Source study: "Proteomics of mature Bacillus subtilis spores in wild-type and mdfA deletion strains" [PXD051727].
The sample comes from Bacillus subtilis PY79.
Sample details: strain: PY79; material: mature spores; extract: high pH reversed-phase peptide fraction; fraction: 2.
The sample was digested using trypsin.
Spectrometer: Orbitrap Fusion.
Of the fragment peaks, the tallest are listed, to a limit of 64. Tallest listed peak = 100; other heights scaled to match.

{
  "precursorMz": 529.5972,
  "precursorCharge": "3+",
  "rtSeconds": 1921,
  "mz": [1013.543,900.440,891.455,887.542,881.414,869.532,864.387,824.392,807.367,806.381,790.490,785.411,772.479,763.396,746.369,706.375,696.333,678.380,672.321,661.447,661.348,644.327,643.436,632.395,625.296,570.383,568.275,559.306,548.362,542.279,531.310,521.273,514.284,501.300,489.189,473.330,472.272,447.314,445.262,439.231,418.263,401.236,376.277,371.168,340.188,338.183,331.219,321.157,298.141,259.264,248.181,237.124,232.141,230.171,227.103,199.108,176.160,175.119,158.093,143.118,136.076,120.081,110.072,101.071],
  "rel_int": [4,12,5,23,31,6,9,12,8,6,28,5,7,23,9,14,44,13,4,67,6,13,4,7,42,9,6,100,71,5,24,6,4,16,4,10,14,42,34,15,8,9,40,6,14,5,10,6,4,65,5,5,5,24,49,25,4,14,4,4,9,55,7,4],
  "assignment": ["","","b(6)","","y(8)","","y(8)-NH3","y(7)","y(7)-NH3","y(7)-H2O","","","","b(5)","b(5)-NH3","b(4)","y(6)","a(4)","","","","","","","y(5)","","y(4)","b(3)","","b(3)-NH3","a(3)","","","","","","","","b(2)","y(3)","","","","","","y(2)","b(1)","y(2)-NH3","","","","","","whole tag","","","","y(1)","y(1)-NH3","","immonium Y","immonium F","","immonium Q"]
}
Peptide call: (+229.16)-TNNFGQAGETYR
Confidence: 99%
Chemical formula: C65[13C]4H104N19[15N]O23
Theoretical neutral mass: 1585.7688 Da
Explained intensity: 46%
Protein: Catalase X (katX, P94377)
Protein positions: 454-465
Order not shown by the fragments: none